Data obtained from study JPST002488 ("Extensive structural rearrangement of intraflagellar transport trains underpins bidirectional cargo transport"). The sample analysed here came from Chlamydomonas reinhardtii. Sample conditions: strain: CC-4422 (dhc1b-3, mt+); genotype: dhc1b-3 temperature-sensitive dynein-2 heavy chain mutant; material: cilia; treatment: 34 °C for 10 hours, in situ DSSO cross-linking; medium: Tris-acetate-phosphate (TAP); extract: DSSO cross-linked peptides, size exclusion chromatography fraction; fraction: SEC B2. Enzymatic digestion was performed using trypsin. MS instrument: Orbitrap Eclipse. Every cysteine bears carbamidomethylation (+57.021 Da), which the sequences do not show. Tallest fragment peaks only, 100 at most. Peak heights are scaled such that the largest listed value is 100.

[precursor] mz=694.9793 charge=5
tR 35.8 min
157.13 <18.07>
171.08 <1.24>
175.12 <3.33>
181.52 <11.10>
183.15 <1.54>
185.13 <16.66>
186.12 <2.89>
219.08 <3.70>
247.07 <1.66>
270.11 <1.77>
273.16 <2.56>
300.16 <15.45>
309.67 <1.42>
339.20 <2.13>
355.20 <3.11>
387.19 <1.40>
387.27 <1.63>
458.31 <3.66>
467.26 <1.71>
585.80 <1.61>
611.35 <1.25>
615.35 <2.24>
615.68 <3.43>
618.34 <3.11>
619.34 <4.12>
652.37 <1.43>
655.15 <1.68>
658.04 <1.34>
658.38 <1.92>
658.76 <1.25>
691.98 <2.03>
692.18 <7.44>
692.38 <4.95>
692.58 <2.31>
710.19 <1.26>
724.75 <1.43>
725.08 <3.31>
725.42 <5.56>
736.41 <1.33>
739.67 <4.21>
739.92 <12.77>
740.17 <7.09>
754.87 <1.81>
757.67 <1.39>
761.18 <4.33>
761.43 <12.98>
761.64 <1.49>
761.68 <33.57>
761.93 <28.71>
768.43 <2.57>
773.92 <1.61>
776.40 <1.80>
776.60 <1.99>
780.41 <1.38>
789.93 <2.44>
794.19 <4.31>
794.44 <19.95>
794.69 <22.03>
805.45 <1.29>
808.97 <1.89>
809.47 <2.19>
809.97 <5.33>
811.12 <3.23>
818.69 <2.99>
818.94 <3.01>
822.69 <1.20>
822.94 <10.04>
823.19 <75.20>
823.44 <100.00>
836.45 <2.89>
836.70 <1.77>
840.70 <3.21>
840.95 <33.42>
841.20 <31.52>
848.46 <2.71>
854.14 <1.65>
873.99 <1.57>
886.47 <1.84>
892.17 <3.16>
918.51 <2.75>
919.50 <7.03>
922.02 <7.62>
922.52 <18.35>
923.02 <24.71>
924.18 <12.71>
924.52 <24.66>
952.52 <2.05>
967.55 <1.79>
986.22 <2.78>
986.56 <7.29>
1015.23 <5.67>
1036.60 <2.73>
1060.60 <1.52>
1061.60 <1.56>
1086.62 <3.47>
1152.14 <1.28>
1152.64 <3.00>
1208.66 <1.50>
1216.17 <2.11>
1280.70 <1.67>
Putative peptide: LADMSGKPLQQMTVKPETSLVRPFVVCAVLR
Reliability: 0.90
Modifications: only the fixed ones
Chemical formula: C153H260N42O43S3
Precursor mass error: -0.3 ppm
Intensity explained: 11%
Cleavages seen: 9 of 30
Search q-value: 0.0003
Species: Chlamydomonas reinhardtii
Observed mass: 3469.860 Da
Order not fixed by the main ion series: L1-A2, M4-K15, P16-E17, T18-R22, P23-V26, V29-L30
Fragment ions: a2 = 157.13; b2 = 185.13; b3 = 300.16; y16^2 = 922.02; y4 = 458.31; y1 = 175.12; y5 = 618.34; y14^2 13C = 809.47; y14^2 = 808.97; y3 = 387.27; y9 13C = 1061.60; y9 = 1060.60; y5^2 = 309.67